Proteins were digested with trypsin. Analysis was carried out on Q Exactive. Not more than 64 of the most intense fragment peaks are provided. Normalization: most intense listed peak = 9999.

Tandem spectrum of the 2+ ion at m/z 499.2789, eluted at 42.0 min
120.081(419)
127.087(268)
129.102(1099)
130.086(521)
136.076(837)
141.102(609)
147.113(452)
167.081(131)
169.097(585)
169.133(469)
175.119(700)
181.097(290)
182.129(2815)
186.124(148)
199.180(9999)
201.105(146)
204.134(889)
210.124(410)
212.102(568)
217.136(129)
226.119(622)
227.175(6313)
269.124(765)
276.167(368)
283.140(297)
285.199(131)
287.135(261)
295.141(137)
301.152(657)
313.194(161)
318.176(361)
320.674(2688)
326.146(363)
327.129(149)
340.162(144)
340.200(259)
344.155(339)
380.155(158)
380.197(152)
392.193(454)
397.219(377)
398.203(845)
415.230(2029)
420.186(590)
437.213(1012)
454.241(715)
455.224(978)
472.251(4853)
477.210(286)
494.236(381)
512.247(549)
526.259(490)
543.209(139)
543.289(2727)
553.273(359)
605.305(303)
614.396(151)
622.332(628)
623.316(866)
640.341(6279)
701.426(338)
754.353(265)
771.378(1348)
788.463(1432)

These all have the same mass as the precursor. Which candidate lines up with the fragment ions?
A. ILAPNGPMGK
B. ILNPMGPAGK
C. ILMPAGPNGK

Option C. Counting the matched b and y ions gives 4 for A, 4 for B and 10 for C.

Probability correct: 0.99
Peak identities:
m/z 129.102: y1-H2O
m/z 130.086: y1-NH3
m/z 141.102: int PA-CO
m/z 147.113: y1
m/z 169.097: int PA
m/z 186.124: y2-H2O
m/z 199.180: a2
m/z 204.134: y2
m/z 212.102: int PN
m/z 226.119: int PAG
m/z 227.175: b2
m/z 269.124: int GPN
m/z 301.152: y3-NH3
m/z 318.176: y3
m/z 320.674: y7++
m/z 326.146: int GPNG
m/z 340.162: int AGPN
m/z 397.219: y4-H2O
m/z 398.203: y4-NH3
m/z 415.230: y4
m/z 437.213: int PAGPN
m/z 455.224: y5-NH3
m/z 472.251: y5
m/z 494.236: int PAGPNG
m/z 526.259: y6-NH3
m/z 543.289: y6
m/z 623.316: y7-NH3
m/z 640.341: y7
m/z 754.353: y8-NH3
m/z 771.378: y8